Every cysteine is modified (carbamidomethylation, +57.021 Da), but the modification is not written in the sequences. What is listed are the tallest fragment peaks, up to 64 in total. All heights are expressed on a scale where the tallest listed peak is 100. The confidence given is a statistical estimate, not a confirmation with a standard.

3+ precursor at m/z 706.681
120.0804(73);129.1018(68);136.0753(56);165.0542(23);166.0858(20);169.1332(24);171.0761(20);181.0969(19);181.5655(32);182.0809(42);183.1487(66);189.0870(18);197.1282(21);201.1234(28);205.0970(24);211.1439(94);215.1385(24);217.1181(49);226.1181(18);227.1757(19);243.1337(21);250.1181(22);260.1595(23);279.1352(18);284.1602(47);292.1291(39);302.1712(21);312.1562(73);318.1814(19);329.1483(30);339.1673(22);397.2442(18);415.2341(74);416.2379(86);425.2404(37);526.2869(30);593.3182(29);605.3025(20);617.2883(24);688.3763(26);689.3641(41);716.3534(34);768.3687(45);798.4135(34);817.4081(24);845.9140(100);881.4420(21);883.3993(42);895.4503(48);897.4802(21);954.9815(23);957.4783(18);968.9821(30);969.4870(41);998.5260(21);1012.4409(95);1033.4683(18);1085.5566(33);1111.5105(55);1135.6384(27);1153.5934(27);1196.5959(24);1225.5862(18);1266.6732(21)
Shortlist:
1. TRAGACVTSESTVVRDVFY - firm, 99%
Elemental formula: C90H144N26O31S | Share of listed intensity explained: 29% | Cleavages seen: 10 of 18 | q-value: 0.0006 | Organism: Homo sapiens
Peaks accounted for:
m/z 182.0809: y1
m/z 329.1483: y2
m/z 798.4135: y6
m/z 897.4802: y7
m/z 998.5260: y8
m/z 1085.5566: y9
m/z 617.2883: b6
m/z 716.3534: b7
m/z 817.4081: b8
m/z 1033.4683: b10
m/z 845.9140: b16²⁺
m/z 895.4503: b17²⁺
m/z 968.9821: b18²⁺
m/z 1196.5959: y10-H2O
m/z 120.0804: F immonium
m/z 136.0753: Y immonium
m/z 969.4870: b18²⁺+i

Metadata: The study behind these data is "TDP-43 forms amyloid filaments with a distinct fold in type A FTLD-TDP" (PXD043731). Biological source: Homo sapiens. The enzyme used for digestion was chymotrypsin. Spectra were acquired by HCD fragmentation; the instrument was Orbitrap Eclipse.